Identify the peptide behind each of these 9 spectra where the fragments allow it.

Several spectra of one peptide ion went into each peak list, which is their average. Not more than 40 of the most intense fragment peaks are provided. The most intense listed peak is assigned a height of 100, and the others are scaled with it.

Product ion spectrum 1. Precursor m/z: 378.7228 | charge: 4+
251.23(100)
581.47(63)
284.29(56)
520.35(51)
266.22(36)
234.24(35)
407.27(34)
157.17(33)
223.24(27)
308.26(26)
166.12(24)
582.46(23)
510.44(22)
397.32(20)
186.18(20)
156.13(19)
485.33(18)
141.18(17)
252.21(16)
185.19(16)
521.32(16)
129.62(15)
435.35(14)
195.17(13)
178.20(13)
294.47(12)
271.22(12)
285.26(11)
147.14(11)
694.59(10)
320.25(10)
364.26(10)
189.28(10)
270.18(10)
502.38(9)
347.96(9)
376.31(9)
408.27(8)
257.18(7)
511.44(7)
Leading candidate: LHGPDIGGAIALIHK - 0.99
PTMs: none
Monoisotopic mass: 1510.8620 Da
Intensity explained: 55%
Backbone bonds with an ion: 9 of 14
What each peak is: {"147.14": "y1", "223.24": "a2", "251.23": "b2", "266.22": "y2-H2O", "284.29": "y2", "308.26": "b3", "347.96": "y6++", "397.32": "y3", "510.44": "y4", "511.44": "y4 isotope", "520.35": "b5", "521.32": "b5 isotope", "581.47": "y5", "582.46": "y5 isotope", "694.59": "y6"}

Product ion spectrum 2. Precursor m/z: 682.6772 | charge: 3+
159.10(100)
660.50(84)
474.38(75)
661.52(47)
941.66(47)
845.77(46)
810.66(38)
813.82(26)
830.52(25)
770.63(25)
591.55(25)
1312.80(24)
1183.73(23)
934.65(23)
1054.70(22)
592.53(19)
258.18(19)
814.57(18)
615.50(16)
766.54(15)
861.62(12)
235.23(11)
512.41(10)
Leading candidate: MSSNSVQEELGHSLLSSIK - 0.90
PTMs: none
Monoisotopic mass: 2045.0099 Da
Intensity explained: 40%
Backbone bonds with an ion: 7 of 18
What each peak is: {"660.50": "y6", "661.52": "y6 isotope", "770.63": "y14++", "813.82": "y15++", "941.66": "y9", "1054.70": "y10", "1183.73": "y11", "1312.80": "y12"}

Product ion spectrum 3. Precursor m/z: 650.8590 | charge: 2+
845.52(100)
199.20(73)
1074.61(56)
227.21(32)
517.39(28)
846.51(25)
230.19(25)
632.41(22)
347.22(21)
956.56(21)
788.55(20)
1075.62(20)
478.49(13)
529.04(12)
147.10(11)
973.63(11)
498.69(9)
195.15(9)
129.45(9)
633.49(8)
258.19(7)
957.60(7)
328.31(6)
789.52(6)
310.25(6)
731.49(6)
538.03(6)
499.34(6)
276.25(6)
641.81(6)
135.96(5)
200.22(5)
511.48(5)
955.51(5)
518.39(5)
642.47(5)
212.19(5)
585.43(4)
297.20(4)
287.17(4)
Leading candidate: LITQGGVDGIAEK - 0.99
PTMs: none
Monoisotopic mass: 1299.7034 Da
Intensity explained: 86%
Backbone bonds with an ion: 10 of 12
What each peak is: {"147.10": "y1", "199.20": "a2", "227.21": "b2", "258.19": "y2-H2O", "276.25": "y2", "310.25": "b3-H2O", "328.31": "b3", "347.22": "y3", "478.49": "y10-H2O++", "499.34": "y5-H2O", "517.39": "y5", "518.39": "y5 isotope", "529.04": "y11-H2O++", "538.03": "y11++", "585.43": "y12-H2O++", "632.41": "y6", "633.49": "y6 isotope", "731.49": "y7", "788.55": "y8", "789.52": "y8 isotope", "845.52": "y9", "846.51": "y9 isotope", "955.51": "y10-H2O", "956.56": "y10-NH3", "957.60": "y10-NH3 isotope", "973.63": "y10", "1074.61": "y11", "1075.62": "y11 isotope"}

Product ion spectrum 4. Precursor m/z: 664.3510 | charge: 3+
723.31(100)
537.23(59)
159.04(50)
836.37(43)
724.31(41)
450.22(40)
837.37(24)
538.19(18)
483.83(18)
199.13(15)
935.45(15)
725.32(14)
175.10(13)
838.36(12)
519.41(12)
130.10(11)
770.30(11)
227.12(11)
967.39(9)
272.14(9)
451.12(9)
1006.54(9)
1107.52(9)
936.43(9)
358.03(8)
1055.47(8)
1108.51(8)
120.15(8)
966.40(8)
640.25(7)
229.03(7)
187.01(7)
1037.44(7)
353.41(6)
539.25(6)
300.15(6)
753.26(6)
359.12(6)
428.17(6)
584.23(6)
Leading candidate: LLN[Deamidated]DQWLTAVLWSGFAR - 0.60; LLNDQ[Deamidated]WLTAVLWSGFAR - 0.35
Same sequence; the site is what is uncertain.
Source protein: ATP synthase epsilon chain, chloroplastic (atpE, P00835)
Location: 53-69
What each peak is (first sequence): {"120.15": "immonium F", "159.04": "immonium W", "175.10": "y1", "199.13": "a2", "227.12": "b2", "450.22": "y4", "451.12": "y4 isotope", "537.23": "y5", "538.19": "y5 isotope", "723.31": "y6", "724.31": "y6 isotope", "753.26": "b6-H2O", "836.37": "y7", "837.37": "y7 isotope", "935.45": "y8", "936.43": "y8 isotope", "967.39": "b8-H2O", "1006.54": "y9", "1107.52": "y10"}

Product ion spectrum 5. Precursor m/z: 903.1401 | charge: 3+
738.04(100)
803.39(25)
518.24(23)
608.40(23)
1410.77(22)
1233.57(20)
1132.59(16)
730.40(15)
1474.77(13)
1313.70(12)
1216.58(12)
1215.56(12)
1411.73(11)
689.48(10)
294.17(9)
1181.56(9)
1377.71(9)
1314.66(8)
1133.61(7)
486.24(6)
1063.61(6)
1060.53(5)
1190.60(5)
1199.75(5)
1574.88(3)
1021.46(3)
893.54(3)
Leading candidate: LPVAHIVC[Carbamidomethyl]NQTPPVGEKPSLM[Oxidation]TFR - 0.90
PTMs: carbamidomethylation on C8 and oxidation on M21
Monoisotopic mass: 2706.3986 Da
Intensity explained: 86%
Backbone bonds with an ion: 7 of 23
What each peak is: {"518.24": "b5", "608.40": "b11-H2O++ or b17-H2O+++", "689.48": "y12++", "730.40": "b7", "738.04": "y13++", "1060.53": "b20-H2O++", "1132.59": "b10", "1133.61": "b10 isotope", "1181.56": "y10", "1190.60": "y21-H2O++", "1199.75": "y21++", "1215.56": "b11-H2O", "1216.58": "b11-NH3", "1233.57": "b11", "1313.70": "b12-NH3", "1314.66": "b12-NH3 isotope", "1377.71": "y12", "1410.77": "b13-NH3", "1411.73": "b13-NH3 isotope", "1474.77": "y13"}

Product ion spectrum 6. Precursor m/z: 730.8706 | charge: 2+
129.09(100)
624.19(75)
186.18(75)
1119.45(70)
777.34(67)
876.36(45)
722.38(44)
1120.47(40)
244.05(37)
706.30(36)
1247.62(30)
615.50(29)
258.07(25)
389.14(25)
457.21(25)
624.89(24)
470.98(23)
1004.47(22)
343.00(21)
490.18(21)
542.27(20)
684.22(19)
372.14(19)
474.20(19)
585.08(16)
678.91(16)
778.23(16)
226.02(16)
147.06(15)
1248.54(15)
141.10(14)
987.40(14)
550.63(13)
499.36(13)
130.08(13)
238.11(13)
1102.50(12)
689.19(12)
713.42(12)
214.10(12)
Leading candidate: NVKDQVASETNQK - 0.99
PTMs: none
Monoisotopic mass: 1459.7267 Da
Intensity explained: 70%
Backbone bonds with an ion: 9 of 12
What each peak is: {"129.09": "y1-H2O", "147.06": "y1", "186.18": "a2", "214.10": "b2", "258.07": "y2-NH3", "372.14": "y3-NH3", "389.14": "y3", "457.21": "b4", "490.18": "y4", "624.19": "y11++", "684.22": "b6", "689.19": "y6-NH3", "706.30": "y6", "777.34": "y7", "778.23": "y7 isotope", "876.36": "y8", "987.40": "y9-NH3", "1004.47": "y9", "1102.50": "y10-NH3", "1119.45": "y10", "1120.47": "y10 isotope", "1247.62": "y11", "1248.54": "y11 isotope"}

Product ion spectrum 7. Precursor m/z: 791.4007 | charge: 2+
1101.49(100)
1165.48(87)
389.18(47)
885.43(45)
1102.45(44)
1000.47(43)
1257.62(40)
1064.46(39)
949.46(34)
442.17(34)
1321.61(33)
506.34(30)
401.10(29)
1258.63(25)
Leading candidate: LFGVTDSQIDIAM[Oxidation]R - 0.90
PTMs: oxidation on M13
Monoisotopic mass: 1580.7868 Da
Intensity explained: 43%
Backbone bonds with an ion: 5 of 13
What each peak is: {"389.18": "a4", "506.34": "y4", "949.46": "y8", "1064.46": "y9", "1165.48": "y10", "1321.61": "y12"}

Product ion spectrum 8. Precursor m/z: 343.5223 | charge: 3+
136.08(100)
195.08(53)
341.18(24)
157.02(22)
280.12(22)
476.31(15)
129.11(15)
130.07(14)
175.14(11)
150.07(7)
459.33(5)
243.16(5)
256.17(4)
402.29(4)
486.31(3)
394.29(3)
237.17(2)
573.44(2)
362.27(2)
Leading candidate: PSLNLYGHK - 0.60
What each peak is: {"129.11": "y1-H2O", "136.08": "immonium Y", "157.02": "a2", "280.12": "b3-H2O", "341.18": "y3", "394.29": "b4-H2O"}

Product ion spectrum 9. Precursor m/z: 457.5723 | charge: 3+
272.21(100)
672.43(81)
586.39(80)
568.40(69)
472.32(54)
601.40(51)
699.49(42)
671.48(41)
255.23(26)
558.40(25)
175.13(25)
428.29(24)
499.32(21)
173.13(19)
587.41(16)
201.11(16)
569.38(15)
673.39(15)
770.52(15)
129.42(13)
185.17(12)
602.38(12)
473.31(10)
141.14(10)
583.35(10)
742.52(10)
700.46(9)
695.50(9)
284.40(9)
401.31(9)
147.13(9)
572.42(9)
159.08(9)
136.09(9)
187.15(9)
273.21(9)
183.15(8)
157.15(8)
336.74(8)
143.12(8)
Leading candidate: RAAEASLAEAEPR - 0.99
PTMs: none
Monoisotopic mass: 1369.6950 Da
Intensity explained: 76%
Backbone bonds with an ion: 10 of 12
What each peak is: {"157.15": "y1-H2O", "175.13": "y1", "255.23": "y2-NH3", "272.21": "y2", "336.74": "y6++", "401.31": "y3", "428.29": "b4", "472.32": "y4", "473.31": "y4 isotope", "499.32": "b5", "568.40": "b6-H2O", "569.38": "b6-H2O isotope", "572.42": "y11++", "583.35": "y5-H2O", "586.39": "b6", "587.41": "b6 isotope", "601.40": "y5", "602.38": "y5 isotope", "672.43": "y6", "673.39": "y6 isotope", "699.49": "b7", "700.46": "b7 isotope", "770.52": "b8"}

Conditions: The material is from Zea mays. Precursor fragmentation: HCD. Fragments were measured at unit resolution, so match them within 0.5 m/z.